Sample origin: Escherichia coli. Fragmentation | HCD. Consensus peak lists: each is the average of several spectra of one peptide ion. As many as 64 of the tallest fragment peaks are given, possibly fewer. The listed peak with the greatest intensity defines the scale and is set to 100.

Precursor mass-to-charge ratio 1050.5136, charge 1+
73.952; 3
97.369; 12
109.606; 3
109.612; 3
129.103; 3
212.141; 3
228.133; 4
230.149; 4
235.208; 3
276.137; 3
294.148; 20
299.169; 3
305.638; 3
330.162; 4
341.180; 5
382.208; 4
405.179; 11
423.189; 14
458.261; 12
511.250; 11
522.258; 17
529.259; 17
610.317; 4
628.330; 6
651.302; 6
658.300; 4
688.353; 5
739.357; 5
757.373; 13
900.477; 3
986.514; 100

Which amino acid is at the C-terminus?
K (lysine).

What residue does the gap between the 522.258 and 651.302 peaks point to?
Difference 129.044, in line with glutamate (E) (residue mass 129.043).

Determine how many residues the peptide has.
It contains 10 residues.

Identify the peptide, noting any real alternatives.
  VGAATEVEM(+15.99)K: very high, 99%

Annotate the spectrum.
294.148 y2, 423.189 y3, 522.258 y4, 651.302 y5, 228.133 b3, 299.169 b4, 529.259 b6, 628.330 b7, 757.373 b8, 230.149 y2-CH4SO, 276.137 y2-H2O, 405.179 y3-H2O, 458.261 y4-CH4SO, 688.353 y6-CH4SO, 382.208 b5-H2O, 511.250 b6-H2O, 610.317 b7-H2O, 739.357 b8-H2O, 129.103 a2, 986.514 p-CH4SO, 330.162 internal-TEV

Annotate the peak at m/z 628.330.
For m/z 628.330, the assignment is b7: the first 7 residues (VGAATEV), charge 1+.

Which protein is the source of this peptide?
Chaperonin GroEL (groEL, P0A6F5), residues 381 to 390.